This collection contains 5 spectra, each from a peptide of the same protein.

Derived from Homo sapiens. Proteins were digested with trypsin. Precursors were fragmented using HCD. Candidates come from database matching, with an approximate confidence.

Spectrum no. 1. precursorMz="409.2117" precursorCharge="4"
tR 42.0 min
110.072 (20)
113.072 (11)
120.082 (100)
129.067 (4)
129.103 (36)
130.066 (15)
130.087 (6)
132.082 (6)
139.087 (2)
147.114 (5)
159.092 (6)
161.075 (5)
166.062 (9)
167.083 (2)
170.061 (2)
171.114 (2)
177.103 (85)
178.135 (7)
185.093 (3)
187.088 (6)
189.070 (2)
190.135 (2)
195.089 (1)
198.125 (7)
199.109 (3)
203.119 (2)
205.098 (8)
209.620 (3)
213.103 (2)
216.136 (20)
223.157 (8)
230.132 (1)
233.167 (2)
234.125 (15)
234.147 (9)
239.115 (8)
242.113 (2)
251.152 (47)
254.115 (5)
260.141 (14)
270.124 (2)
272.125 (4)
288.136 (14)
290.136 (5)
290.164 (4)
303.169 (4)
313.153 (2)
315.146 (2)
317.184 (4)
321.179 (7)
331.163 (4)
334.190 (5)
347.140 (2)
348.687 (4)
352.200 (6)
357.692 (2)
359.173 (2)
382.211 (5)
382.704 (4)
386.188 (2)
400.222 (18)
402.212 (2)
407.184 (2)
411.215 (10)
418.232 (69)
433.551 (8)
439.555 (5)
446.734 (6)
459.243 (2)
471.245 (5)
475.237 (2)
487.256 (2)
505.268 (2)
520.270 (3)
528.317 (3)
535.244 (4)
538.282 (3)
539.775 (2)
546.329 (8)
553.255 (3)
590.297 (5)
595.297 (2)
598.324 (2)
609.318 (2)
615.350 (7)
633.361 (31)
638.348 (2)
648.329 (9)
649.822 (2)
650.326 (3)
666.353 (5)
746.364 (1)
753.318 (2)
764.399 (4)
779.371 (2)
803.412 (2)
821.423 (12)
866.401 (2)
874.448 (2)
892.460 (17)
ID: GFLHTWAGMSKPSSK 99%
Fragment ions: {"y1": 147.114, "y2": 234.147, "y3": 321.179, "y4": 418.232, "y4^2": 209.620, "y5": 546.329, "y6": 633.361, "y6^2": 317.184, "y7": 764.399, "y7^2": 382.704, "y8": 821.423, "y8^2": 411.215, "y9": 892.460, "y9^2": 446.734, "y10^2": 539.775, "y11^2": 590.297, "y12^3": 439.555, "b2": 205.098, "y1-18": 129.103, "y1-17": 130.087, "y2-18": 216.136, "y3-18": 303.169, "y4-18": 400.222, "y5-18": 528.317, "y6-18": 615.350, "y8-18": 803.412, "y8-18^2": 402.212, "y9-18": 874.448, "y12-18^2": 649.822, "b2-18": 187.088, "b5-18": 538.282, "b12-18^2": 648.329, "a2": 177.103, "int. AG": 129.067, "int. GM-28": 161.075, "int. PS-18": 167.083, "int. PS": 185.093, "int. GM": 189.070, "int. LH-28": 223.157, "int. HT": 239.115, "int. LH": 251.152, "int. PSS-18": 254.115, "int. TW-28": 260.141, "int. TW-18": 270.124, "int. PSS": 272.125, "int. TW": 288.136, "int. WAG": 315.146, "int. LHT-18": 334.190, "int. AGMS": 347.140, "int. LHT": 352.200, "int. TWA": 359.173, "imm(H)": 110.072, "imm(F)": 120.082, "imm(W)": 159.092, "y12-18^2 iso1": 650.326}

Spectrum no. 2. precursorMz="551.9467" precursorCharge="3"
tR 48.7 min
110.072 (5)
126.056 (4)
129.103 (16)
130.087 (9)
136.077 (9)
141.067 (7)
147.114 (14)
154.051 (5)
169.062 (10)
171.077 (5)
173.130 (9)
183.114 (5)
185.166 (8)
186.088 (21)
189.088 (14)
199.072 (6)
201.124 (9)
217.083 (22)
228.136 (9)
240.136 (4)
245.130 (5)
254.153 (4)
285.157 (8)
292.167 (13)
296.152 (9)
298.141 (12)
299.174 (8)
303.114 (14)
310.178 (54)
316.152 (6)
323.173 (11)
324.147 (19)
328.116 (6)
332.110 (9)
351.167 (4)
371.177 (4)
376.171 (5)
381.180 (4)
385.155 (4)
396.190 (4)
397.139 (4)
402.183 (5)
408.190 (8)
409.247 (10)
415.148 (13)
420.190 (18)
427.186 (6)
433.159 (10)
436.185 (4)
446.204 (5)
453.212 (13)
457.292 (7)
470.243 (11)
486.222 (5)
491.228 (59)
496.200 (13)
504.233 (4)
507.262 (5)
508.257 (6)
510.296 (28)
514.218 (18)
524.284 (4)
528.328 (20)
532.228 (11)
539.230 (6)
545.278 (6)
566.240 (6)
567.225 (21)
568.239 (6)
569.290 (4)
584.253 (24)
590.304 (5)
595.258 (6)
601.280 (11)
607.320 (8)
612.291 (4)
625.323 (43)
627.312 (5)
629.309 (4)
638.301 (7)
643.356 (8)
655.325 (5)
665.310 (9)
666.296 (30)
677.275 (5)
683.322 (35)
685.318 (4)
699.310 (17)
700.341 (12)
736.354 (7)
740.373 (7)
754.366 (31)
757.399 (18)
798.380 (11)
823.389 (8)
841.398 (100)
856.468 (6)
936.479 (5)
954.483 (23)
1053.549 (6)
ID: ANLNGMVISEDTVYK 99%
Fragment ions: {"y1": 147.114, "y2": 310.178, "y3": 409.247, "y4": 510.296, "y5": 625.323, "y6": 754.366, "y7": 841.398, "y8": 954.483, "y9": 1053.549, "b2": 186.088, "b3": 299.174, "b5": 470.243, "b6": 601.280, "y1-18": 129.103, "y1-17": 130.087, "y2-18": 292.167, "y6-18": 736.354, "y7-18": 823.389, "y8-18": 936.479, "b2-17": 169.062, "b4-17": 396.190, "b5-17": 453.212, "b6-17": 584.253, "b7-17": 683.322, "int. IS-28": 173.130, "int. IS-18": 183.114, "int. SE-28": 189.088, "int. SE-18": 199.072, "int. IS": 201.124, "int. SE": 217.083, "int. NL": 228.136, "int. LNG": 285.157, "int. DTV-18": 298.141, "int. NGM": 303.114, "int. DTV": 316.152, "int. SED": 332.110, "int. NGMV": 402.183, "int. SEDT": 433.159, "imm(Y)": 136.077}

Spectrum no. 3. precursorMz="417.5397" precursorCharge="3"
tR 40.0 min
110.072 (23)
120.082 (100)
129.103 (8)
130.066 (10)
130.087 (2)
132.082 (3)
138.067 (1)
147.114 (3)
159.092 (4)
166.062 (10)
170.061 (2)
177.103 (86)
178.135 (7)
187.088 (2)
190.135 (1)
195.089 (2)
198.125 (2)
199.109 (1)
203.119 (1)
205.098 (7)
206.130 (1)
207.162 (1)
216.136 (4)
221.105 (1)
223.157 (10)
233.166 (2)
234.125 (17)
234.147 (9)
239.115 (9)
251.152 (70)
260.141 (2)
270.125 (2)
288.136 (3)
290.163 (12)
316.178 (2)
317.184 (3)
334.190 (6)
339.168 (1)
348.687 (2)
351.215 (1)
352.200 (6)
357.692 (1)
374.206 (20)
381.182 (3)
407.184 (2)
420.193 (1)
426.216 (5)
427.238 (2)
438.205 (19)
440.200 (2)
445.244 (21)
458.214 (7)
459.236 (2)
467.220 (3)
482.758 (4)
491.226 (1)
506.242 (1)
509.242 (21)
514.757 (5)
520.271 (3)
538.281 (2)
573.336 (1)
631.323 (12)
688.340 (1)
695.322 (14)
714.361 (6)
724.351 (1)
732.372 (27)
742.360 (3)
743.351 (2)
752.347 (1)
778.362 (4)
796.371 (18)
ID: GFLHTWAGM(ox)SK 99%
Fragment ions: {"y1": 147.114, "y2": 234.147, "y3": 381.182, "y4": 438.205, "y5": 509.242, "y6": 695.322, "y7": 796.371, "y8^2": 467.220, "b2": 205.098, "y1-18": 129.103, "y1-17": 130.087, "y2-18": 216.136, "y3-64": 317.184, "y4-64": 374.206, "y4-18": 420.193, "y5-64": 445.244, "y5-18": 491.226, "y6-64": 631.323, "y7-64": 732.372, "y7-18": 778.362, "y8-18^2": 458.214, "y9-18^2": 514.757, "b2-18": 187.088, "b5-18": 538.281, "a2": 177.103, "int. HT-18": 221.105, "int. LH-28": 223.157, "int. HT": 239.115, "int. LH": 251.152, "int. TW-28": 260.141, "int. TW-18": 270.125, "int. TW": 288.136, "int. LHT-18": 334.190, "int. LHT": 352.200, "imm(H)": 110.072, "imm(F)": 120.082, "imm(W)": 159.092}

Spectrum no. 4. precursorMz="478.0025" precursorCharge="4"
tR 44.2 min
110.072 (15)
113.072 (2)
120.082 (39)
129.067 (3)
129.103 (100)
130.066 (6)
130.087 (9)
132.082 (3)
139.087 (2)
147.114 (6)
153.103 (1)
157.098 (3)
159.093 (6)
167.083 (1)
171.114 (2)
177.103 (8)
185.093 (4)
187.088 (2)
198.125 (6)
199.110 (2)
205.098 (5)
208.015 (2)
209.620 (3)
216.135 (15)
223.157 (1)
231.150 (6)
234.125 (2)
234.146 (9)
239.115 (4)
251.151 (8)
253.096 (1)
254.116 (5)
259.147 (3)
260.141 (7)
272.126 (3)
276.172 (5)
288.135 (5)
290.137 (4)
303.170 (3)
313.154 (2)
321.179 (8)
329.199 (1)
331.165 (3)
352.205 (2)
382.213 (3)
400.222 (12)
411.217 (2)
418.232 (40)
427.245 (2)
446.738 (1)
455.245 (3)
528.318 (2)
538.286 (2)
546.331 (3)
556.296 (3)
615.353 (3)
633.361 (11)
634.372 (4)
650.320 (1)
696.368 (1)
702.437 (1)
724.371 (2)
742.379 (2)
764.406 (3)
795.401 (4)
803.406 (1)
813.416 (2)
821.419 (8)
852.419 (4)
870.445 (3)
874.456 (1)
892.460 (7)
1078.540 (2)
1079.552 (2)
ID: FKGFLHTWAGMSKPSSK 99%
Fragment ions: {"y1": 147.114, "y2": 234.146, "y3": 321.179, "y4": 418.232, "y4^2": 209.620, "y5": 546.331, "y6": 633.361, "y7": 764.406, "y8": 821.419, "y8^2": 411.217, "y9": 892.460, "y9^2": 446.738, "y10": 1078.540, "b2": 276.172, "y1-18": 129.103, "y1-17": 130.087, "y2-18": 216.135, "y3-18": 303.170, "y4-18": 400.222, "y5-18": 528.318, "y6-18": 615.353, "y8-18": 803.406, "y9-18": 874.456, "y12-17^2": 650.320, "b2-17": 259.147, "int. AG": 129.067, "int. PS-28": 157.098, "int. PS-18": 167.083, "int. GF-28": 177.103, "int. PS": 185.093, "int. GF": 205.098, "int. LH-28": 223.157, "int. HT": 239.115, "int. LH": 251.151, "int. PSS-18": 254.116, "int. TW-28": 260.141, "int. PSS": 272.126, "int. TW": 288.135, "int. GFLH": 455.245, "imm(H)": 110.072, "imm(F)": 120.082, "imm(W)": 159.093, "y10 iso1": 1079.552}

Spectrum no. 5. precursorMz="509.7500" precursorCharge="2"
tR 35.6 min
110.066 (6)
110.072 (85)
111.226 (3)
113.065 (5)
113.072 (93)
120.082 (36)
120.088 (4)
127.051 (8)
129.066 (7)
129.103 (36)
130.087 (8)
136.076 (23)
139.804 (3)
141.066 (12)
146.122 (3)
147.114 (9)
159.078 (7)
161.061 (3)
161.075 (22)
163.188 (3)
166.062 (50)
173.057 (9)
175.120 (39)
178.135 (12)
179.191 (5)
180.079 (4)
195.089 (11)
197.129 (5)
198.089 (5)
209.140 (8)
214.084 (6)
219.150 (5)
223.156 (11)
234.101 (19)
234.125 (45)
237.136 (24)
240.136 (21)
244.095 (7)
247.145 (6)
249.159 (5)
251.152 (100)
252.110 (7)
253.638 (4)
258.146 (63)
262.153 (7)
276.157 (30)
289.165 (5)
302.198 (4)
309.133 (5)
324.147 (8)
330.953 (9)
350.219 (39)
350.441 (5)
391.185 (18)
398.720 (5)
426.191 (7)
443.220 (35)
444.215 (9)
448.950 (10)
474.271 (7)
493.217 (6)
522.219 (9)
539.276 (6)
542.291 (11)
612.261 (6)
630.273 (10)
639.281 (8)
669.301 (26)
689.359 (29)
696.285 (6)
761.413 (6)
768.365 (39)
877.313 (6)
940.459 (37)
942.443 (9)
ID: IHVFMN(deam)EK 90%
Fragment ions: {"y1": 147.114, "y2": 276.157, "y3": 391.185, "y5": 669.301, "y6": 768.365, "b2": 251.152, "b3": 350.219, "y1-18": 129.103, "y1-17": 130.087, "y2-18": 258.146, "a2": 223.156, "int. VFMN(deam)": 493.217, "imm(H)": 110.072, "imm(F)": 120.082}

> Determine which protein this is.
WD repeat-containing protein 76 (WDR76, Q9H967).

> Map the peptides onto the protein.
FKGFLHTWAGMSKPSSK (266-282), GFLHTWAGMSK (268-278), GFLHTWAGMSKPSSK (268-282), ANLNGMVISEDTVYK (296-310), IHVFMNEK (617-624).

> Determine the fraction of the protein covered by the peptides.
The peptides include 40 of the 626 residues of the protein (6%).